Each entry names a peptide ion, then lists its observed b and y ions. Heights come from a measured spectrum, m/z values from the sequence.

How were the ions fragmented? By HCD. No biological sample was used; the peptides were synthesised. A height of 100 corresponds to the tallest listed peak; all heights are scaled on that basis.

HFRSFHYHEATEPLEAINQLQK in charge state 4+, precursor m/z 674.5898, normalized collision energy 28
147.113|10 y1
275.171|4 y2
372.224|2 y6^2
388.255|3 y3
407.743|1 y7^2
438.204|1 b10^3
471.886|3 b11^3
514.901|5 b12^3
516.314|3 y4
528.268|2 b4
547.252|40 b13^3
556.762|2 b8^2
577.332|6 y10^2
584.946|2 b14^3
621.284|5 b9^2
627.960|9 b15^3
630.357|22 y5
651.639|4 b16^3
656.802|7 b10^2
675.336|100 b5
707.326|6 b11^2
743.441|10 y6
771.847|40 b12^2
814.478|17 y7
820.374|5 b13^2
876.916|16 b14^2
941.437|12 b15^2
943.521|17 y8
976.956|10 b16^2
1033.498|2 b17^2

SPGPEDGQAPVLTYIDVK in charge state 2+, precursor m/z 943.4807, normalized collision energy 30
147.113|57 y1
185.092|9 b2
242.114|9 b3
246.181|68 y2
361.208|45 y3
474.292|28 y4
583.236|25 b6
637.356|26 y5
738.403|30 y6
768.316|20 b8
822.928|28 y15^2
839.353|37 b9
899.965|8 y17^2
1035.474|21 b11
1047.609|100 y9
1118.646|32 y10
1303.726|35 y12
1418.753|26 y13

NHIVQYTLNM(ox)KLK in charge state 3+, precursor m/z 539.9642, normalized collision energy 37
147.113|24 y1
232.634|1 b4^2
252.109|100 b2
260.197|15 y2
296.664|5 b5^2
365.193|95 b3
381.731|3 y6^2
388.292|13 y3
428.719|4 b7^2
432.255|4 y7^2
464.262|69 b4
485.261|4 b8^2
535.327|14 y4
592.320|62 b5
649.370|34 y5
755.383|18 b6
762.454|26 y6
856.431|4 b7
863.502|16 y7
1026.565|8 y8

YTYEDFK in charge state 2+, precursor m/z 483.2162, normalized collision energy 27
147.113|6 y1
265.118|31 b2
294.181|41 y2
351.161|3 y5^2
401.685|2 y6^2
409.208|11 y3
538.251|13 y4
557.224|1 b4
672.251|2 b5
701.314|100 y5
802.362|60 y6

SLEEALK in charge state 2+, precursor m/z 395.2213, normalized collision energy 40
147.113|100 y1
201.123|26 b2
260.197|59 y2
330.166|3 b3
331.234|41 y3
460.277|20 y4
589.319|37 y5
702.403|3 y6

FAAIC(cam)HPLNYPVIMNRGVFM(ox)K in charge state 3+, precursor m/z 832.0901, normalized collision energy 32
147.113|64 y1
219.113|88 b2
290.150|100 b3
441.217|28 y3
512.755|27 b9^2
563.265|26 b5
594.287|35 b10^2
654.352|58 y11^2
700.324|78 b6
897.973|50 y15^2
998.491|70 y8
1024.503|74 b9
1027.527|31 b18^2
1046.518|31 y17^2
1101.061|24 b19^2
1111.575|81 y9
1174.579|32 b20^2
1187.567|81 b10
1307.696|71 y11

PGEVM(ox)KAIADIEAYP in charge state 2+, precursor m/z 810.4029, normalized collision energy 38
116.071|100 y1
155.081|16 b2
279.134|48 y2
284.124|38 b3
365.184|8 b7^2
383.193|35 b4
421.726|6 b8^2
457.244|12 b9^2
514.758|79 b10^2
530.228|39 b5
571.300|7 b11^2
635.821|12 b12^2
658.323|25 b6
729.360|38 b7
842.444|20 b8
913.481|21 b9
1028.508|31 b10

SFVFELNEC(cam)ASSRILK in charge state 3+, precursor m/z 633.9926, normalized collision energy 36
147.113|31 y1
187.144|7 y3^2
235.108|100 b2
260.197|8 y2
334.176|9 b3
589.303|18 y10^2
645.845|26 y11^2
703.446|31 y6
710.367|18 y12^2
774.483|32 y7
783.901|25 y13^2
934.514|43 y8
1063.556|29 y9
1177.599|39 y10
1290.683|17 y11

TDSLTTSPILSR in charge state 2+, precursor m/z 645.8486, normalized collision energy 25
175.119|2 y1
217.082|31 b2
262.151|9 y2
304.114|42 b3
336.706|1 y6^2
375.235|6 y3
417.198|13 b4
437.753|3 y8^2
488.319|1 y4
494.295|1 y9^2
518.246|14 b5
537.811|2 y10^2
585.372|54 y5
595.325|1 y11^2
619.293|3 b6
672.404|51 y6
706.325|3 b7
773.452|74 y7
874.499|100 y8
916.462|1 b9
987.583|14 y9
1029.546|1 b10
1074.615|18 y10
1116.578|1 b11
1189.642|1 y11

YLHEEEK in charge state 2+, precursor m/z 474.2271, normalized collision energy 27
147.113|27 y1
276.155|13 y2
277.155|16 b2
336.153|93 y5^2
336.653|12 b5^2
392.695|33 y6^2
405.198|3 y3
414.214|15 b3
534.241|20 y4
671.299|100 y5
672.299|33 b5
784.384|26 y6

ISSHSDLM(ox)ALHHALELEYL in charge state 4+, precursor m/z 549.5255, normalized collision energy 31
132.102|48 y1
201.123|3 b2
295.165|23 y2
413.224|1 y10^3
425.214|4 b4
444.200|1 b8^2
449.215|1 b12^3
472.894|6 b13^3
479.719|1 b9^2
510.589|4 b14^3
512.246|2 b5
553.603|35 b15^3
591.298|12 b16^3
604.790|1 b11^2
627.273|4 b6
634.312|4 b17^3
673.320|13 b12^2
708.838|26 b13^2
740.357|4 b7
765.380|24 b14^2
829.901|100 b15^2
886.443|28 b16^2
950.965|27 b17^2
958.430|3 b9
1032.496|1 b18^2
1071.514|3 b10
1208.573|3 b11
1345.632|1 b12

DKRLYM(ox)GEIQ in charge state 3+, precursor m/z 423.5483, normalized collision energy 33
147.076|100 y1
244.129|8 b2
260.160|10 y2
338.692|1 b5^2
400.230|4 b3
412.210|5 b6^2
440.721|9 b7^2
505.242|29 b8^2
513.314|3 b4
561.784|1 b9^2
676.378|5 b5
823.413|3 b6
880.435|3 b7
1009.477|11 b8